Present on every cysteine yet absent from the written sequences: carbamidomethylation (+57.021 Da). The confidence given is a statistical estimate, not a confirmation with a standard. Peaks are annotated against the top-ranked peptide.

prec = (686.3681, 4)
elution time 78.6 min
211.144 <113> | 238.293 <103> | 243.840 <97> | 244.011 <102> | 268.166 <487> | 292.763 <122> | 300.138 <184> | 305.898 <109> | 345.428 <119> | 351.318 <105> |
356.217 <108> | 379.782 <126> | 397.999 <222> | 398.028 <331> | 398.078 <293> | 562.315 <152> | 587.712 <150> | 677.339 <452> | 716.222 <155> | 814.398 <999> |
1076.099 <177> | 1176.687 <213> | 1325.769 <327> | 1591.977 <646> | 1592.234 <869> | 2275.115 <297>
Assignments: 562.315 (y4) | 677.339 (y5) | 814.398 (y6) | 300.138 (b3) | 268.166 (internal PAV)
Candidates:
- MPAVFTTPLRLDLLNFVHDQMRK - about even
Observed mass: 2741.443 Da

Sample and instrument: Source organism: Schistosoma mansoni. Sample conditions: material: esophageal fragment; time: adult, 45 days after mouse infection. Protease used: trypsin.